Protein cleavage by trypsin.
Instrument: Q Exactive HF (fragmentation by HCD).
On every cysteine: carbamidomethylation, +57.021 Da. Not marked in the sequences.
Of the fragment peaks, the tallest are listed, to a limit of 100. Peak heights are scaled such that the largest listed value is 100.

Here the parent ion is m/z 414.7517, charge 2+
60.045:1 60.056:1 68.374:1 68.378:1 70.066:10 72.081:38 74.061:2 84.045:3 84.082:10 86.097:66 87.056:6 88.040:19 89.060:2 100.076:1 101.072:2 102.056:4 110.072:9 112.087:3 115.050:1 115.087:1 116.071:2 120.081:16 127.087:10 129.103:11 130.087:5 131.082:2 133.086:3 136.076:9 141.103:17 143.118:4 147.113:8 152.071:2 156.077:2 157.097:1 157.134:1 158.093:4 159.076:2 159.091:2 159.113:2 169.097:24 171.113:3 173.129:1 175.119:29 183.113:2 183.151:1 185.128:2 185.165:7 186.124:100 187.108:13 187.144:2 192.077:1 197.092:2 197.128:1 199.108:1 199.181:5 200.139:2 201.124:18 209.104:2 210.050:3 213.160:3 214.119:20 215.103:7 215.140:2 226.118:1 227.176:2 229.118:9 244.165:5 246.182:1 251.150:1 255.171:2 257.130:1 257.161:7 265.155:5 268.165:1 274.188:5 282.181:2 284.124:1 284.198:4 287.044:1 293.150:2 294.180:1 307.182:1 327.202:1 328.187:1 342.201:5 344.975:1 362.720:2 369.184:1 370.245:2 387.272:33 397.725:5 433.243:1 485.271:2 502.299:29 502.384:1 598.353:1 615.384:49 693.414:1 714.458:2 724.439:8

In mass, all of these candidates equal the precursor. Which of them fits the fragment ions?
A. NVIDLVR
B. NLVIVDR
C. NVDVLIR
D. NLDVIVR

Result: A, NVIDLVR. Matched b and y fragment ions: 8 for A, 4 for B, 4 for C and 4 for D.

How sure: 0.98
Fragment matches: imm V = 72.081; imm L/I = 86.097; a1+ = 87.056; imm D = 88.040; imm R-NH3 = 112.087; y1-NH3+ = 158.093; y1+ = 175.119; internal VI-CO = 185.165; a2+ = 186.124; b2-NH3+ = 197.092; internal ID-CO = 201.124; internal VI = 213.160; b2+ = 214.119; internal ID = 229.118; y2-NH3+ = 257.161; y2+ = 274.188; b3+ = 327.202; internal VID = 328.187; internal IDL = 342.201; y3-NH3+ = 370.245; y3+ = 387.272; y4-NH3+ = 485.271; y4+ = 502.299; y5-NH3+ = 598.353; y5+ = 615.384; y6+ = 714.458